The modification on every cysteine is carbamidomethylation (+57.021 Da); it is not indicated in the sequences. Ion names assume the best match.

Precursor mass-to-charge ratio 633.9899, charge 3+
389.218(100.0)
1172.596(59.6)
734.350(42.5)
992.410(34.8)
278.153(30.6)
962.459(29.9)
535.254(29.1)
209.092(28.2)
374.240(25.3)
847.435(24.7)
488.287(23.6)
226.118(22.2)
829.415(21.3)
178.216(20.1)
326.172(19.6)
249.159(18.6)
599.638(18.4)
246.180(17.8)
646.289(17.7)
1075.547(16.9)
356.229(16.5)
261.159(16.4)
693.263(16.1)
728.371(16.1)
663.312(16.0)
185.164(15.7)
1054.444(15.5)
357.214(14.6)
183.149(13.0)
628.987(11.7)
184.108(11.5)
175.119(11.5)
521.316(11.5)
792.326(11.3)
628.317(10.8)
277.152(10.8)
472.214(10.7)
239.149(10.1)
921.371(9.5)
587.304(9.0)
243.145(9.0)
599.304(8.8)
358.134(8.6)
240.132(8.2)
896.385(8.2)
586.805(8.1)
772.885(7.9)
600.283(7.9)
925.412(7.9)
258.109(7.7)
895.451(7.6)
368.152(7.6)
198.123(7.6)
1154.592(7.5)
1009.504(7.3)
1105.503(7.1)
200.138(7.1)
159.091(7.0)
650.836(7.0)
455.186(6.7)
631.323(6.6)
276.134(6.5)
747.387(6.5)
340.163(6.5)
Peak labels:
| m/z | ion |
|---|---|
| 226.118 | b2-NH3 |
| 243.145 | b2 |
| 258.109 | internal GAE |
| 278.153 | y2 |
| 326.172 | internal PLD |
| 340.163 | b3-NH3 |
| 358.134 | internal NDQ |
| 455.186 | b4-NH3 |
| 472.214 | b4 |
| 535.254 | y5 |
| 586.805 | y11++ |
| 587.304 | y11++ iso1 |
| 628.317 | precursor-NH3+++ |
| 646.289 | y6-NH3 |
| 663.312 | y6 |
| 728.371 | b6 |
| 734.350 | y7 |
| 747.387 | b14++ |
| 829.415 | y15++ |
| 847.435 | y8 |
| 962.459 | y9 |
| 1075.547 | y10 |
| 1154.592 | y11-H2O |
| 1172.596 | y11 |
Sequences that fit:
1. NKNDQKPLDLAQGAEMK - almost certain
PTMs: none | Chemical formula: C79H134N24O28S | Mass error: -2.2 ppm | Intensity explained: 42% | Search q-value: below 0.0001
Likely co-fragmented peptide: YLAEVACGDDR [z=2] - y1 175.119, b2 277.152, y6 693.263, y7 792.326, y8 921.371, y9 992.410

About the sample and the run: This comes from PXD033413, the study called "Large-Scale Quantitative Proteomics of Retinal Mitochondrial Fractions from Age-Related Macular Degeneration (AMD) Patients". The sample derives from Homo sapiens. Sample details: material: retinal pigment epithelium, organelle-enriched fraction; clinical group: no AMD (Minnesota Grading System stage 1). Proteins were proteolysed with trypsin. MS used: Orbitrap Fusion Lumos.